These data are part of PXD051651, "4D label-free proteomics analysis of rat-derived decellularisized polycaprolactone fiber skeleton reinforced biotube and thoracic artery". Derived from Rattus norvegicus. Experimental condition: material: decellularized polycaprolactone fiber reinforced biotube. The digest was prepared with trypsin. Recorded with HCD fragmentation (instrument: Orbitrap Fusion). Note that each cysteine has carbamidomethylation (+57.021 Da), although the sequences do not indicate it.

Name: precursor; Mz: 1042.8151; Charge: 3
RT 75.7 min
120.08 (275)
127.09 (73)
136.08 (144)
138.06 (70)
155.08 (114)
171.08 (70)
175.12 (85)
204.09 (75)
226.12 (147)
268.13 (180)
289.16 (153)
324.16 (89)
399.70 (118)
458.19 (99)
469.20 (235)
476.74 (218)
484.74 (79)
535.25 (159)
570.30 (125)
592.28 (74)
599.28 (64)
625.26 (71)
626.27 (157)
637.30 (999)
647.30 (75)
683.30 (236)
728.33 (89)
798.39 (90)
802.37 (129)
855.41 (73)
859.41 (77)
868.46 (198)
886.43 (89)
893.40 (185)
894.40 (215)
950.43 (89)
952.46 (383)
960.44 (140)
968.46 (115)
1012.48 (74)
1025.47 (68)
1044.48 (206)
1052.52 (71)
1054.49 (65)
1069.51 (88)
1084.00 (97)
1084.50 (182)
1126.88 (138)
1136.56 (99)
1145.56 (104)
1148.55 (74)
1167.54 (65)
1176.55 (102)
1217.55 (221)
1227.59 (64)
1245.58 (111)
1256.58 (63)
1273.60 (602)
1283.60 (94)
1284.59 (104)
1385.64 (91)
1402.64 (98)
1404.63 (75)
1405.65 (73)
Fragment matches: {"175.12": "y(1) +R", "226.12": "y(3)^2 +FE", "893.40": "y(7)", "1176.55": "y(10) +PSV", "1273.60": "y(11) +P", "1402.64": "y(12) +E", "1084.00": "y(19)^2", "1245.58": "y(22)^2 +PPE", "469.20": "b(6)", "637.30": "b(8) +PA", "960.44": "b(11) +PPE", "1283.60": "b(14) +PPE", "1256.58": "y(11)-17", "324.16": "internal-PPE", "647.30": "internal-PPEPPE", "120.08": "imm. F", "1084.50": "y(19)^2 13C", "1284.59": "b(14) 13C"}
Match: AGDPGAPAPPEPPEPCALEPPSVGPCQFER (confidence 0.90)
PTMs: only the fixed ones; Theoretical neutral mass: 3125.4223 Da; Mass error: +0.4 ppm; Bond coverage: 10 of 29; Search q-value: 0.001; Species: Rattus norvegicus; Observed mass: 3125.423 Da; Order not fixed by the main ion series: A1-A6, P7-A8, P9-E11, P12-E14, P15-L18, P21-V23, G24-Q27, F28-E29